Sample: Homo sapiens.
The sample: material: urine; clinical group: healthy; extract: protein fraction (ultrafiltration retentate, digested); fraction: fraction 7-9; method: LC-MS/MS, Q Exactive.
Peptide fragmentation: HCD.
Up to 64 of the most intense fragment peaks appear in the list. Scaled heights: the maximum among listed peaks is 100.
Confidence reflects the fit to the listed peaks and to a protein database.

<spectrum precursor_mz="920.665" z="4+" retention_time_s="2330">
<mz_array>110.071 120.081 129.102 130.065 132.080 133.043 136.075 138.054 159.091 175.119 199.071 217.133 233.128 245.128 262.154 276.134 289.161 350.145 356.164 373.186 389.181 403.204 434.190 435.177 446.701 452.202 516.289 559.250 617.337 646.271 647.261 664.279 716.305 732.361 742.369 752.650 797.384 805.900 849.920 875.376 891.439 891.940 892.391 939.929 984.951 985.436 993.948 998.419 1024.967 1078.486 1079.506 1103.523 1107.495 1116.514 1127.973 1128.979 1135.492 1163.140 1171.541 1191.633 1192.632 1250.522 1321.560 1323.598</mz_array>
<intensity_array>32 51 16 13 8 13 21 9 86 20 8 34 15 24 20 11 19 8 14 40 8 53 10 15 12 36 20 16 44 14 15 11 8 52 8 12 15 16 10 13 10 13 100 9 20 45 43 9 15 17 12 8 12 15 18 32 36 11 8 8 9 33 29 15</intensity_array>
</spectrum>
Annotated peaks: 175.12 -> y1 +R, 289.16 -> y2 +N, 403.20 -> y3 +N, 516.29 -> y4 +I, 617.34 -> y5 +T, 732.36 -> y6 +D, 892.39 -> y7 +C(cam), 446.70 -> y7²⁺, 1078.49 -> y8 +W, 1135.49 -> y9 +G, 1250.52 -> y10 +D, 1321.56 -> y11 +A, 452.20 -> b3 +QWH, 664.28 -> b5 +PD, 805.90 -> b13²⁺, 993.95 -> b16²⁺ +SC(cam)E, 875.38 -> y7-NH3, 559.25 -> y9-H2O²⁺, 716.31 -> y12-H2O²⁺, 434.19 -> b3-H2O, 435.18 -> b3-NH3, 646.27 -> b5-H2O, 647.26 -> b5-NH3, 797.38 -> b13-NH3²⁺, 984.95 -> b16-H2O²⁺, 985.44 -> b16-NH3²⁺, 1107.50 -> b18-NH3²⁺, 1171.54 -> b19-NH3²⁺, 217.13 -> internal PF-CO, 245.13 -> internal PF, 276.13 -> internal FQ, 350.15 -> internal HPD, 373.19 -> internal PFQ, 110.07 -> imm H, 120.08 -> imm F, 133.04 -> imm C(cam), 159.09 -> imm W
Peptide: QWHPDPVLVHC(cam)IQSC(cam)EPFQADGWC(cam)DTINNR
Est. probability: 99%
Competing matches: none in contention
Chemical formula: C159H231N47O49S3; Monoisotopic mass: 3678.6191 Da; Protein: Pappalysin-2 (PAPPA2, Q9BXP8); Residues: 1719-1748; Species: Homo sapiens